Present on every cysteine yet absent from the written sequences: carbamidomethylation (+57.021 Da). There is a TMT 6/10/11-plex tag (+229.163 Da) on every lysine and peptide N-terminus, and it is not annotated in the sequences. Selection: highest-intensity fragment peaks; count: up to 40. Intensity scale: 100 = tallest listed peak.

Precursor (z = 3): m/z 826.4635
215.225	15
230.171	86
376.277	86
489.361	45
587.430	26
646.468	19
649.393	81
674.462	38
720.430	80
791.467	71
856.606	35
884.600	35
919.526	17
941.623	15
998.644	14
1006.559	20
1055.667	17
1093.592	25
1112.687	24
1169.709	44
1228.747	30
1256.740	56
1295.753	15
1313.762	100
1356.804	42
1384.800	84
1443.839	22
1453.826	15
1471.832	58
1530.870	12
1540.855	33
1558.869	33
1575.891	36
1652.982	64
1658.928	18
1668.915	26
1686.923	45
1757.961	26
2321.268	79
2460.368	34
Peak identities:
m/z 376.277: y(1)
m/z 489.361: y(2)
m/z 649.393: y(3)
m/z 720.430: y(4)
m/z 791.467: y(5)
m/z 919.526: y(6)
m/z 1006.559: y(7)
m/z 1093.592: y(8)
m/z 587.430: b(1)
m/z 674.462: b(2)
m/z 884.600: b(4)
m/z 941.623: b(5)
m/z 998.644: b(6)
m/z 1055.667: b(7)
m/z 1112.687: b(8)
m/z 1169.709: b(9)
m/z 1256.740: b(10)
m/z 1313.762: b(11)
m/z 1384.800: b(12)
m/z 1471.832: b(13)
m/z 1558.869: b(14)
m/z 1686.923: b(15)
m/z 1757.961: b(16)
m/z 1295.753: b(11)-H2O
m/z 1453.826: b(13)-H2O
m/z 1540.855: b(14)-H2O
m/z 1668.915: b(15)-H2O
m/z 646.468: a(2)
m/z 856.606: a(4)
m/z 1228.747: a(10)
m/z 1356.804: a(12)
m/z 1443.839: a(13)
m/z 1530.870: a(14)
m/z 1658.928: a(15)
m/z 230.171: cleaved tag
Interpretation: KSPLGGGGGSGASSQAACLK - firm, 99%
Precursor mass error: +0.4 ppm | Matched intensity: 86% | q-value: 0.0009 | Measured neutral mass: 2476.369 Da

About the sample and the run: The sample under study is from Homo sapiens. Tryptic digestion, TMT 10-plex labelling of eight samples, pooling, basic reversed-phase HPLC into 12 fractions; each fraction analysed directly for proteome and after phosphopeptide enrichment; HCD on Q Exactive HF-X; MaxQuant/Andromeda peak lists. The sample: strain: iPSC line with NKX2-1 GFP and SFTPC tdTomato reporters; material: iPSC-derived alveolar epithelial type 2 cells; genotype: doxycycline-inducible KRAS G12D in AAVS1; extract: whole proteome; tmt mix: doxycycline vs vehicle. Proteins were proteolysed with trypsin. Run on Q Exactive HF-X. Processing: isotope clusters collapsed and converted to charge 1; other peaks left as measured.